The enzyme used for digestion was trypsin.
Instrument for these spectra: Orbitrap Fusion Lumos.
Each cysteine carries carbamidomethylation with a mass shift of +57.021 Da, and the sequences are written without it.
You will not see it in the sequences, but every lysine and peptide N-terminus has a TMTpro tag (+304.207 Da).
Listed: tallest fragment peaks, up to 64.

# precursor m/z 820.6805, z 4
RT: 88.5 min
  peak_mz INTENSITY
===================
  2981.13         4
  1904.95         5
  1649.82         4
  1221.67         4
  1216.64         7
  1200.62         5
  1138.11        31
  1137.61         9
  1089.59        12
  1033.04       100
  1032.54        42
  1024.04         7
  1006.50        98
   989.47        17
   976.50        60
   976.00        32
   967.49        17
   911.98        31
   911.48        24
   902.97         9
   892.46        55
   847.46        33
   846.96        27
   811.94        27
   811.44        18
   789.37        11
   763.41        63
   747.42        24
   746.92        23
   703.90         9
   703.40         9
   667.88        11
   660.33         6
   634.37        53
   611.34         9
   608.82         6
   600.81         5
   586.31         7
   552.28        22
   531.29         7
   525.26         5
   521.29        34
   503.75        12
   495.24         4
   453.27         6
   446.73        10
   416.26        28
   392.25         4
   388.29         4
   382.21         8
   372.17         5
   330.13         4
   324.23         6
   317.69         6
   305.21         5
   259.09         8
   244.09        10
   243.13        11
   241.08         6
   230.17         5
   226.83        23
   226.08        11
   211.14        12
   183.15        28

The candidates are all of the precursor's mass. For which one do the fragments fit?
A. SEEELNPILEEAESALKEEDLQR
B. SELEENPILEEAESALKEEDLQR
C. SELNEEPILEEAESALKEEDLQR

B; SELEENPILEEAESALKEEDLQR.

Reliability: almost certain, 99%
Peaks accounted for:
- y15(2+) iso1, 1033.04
- b6, 1006.50
- b4, 763.41
- y14(2+) iso1, 976.50
- b5, 892.46
- b3, 634.37
- y15(2+), 1032.54
- b2, 521.29
- y12(2+) iso1, 847.46
- y14(2+), 976.00
- y13(2+) iso1, 911.98
- internal-PI-CO, 183.15
- y3, 416.26
- y12(2+), 846.96
- y11(2+) iso1, 811.94
- y10(2+) iso1, 747.42
- y13(2+), 911.48
- y10(2+), 746.92
- y11(2+), 811.44
- b6-NH3, 989.47
- internal-PI, 211.14
- y8(2+), 667.88
- internal-EN-H2O, 226.08
- internal-EL, 243.13
- y6, 789.37
- internal-EN, 244.09
- y17(2+), 1137.61
- y7(2+), 611.34
- y9(2+) iso1, 703.90
- y9(2+), 703.40
- internal-EE, 259.09
- y4, 531.29
- y15-NH3(2+), 1024.04
- b8, 1216.64
- y5, 660.33
- internal-PILE, 453.27
- internal-PIL, 324.23
- internal-EE-H2O, 241.08
- internal-ELE, 372.17
- tag ion, 305.21
- internal-EEA, 330.13
- y7, 1221.67
- b1, 392.25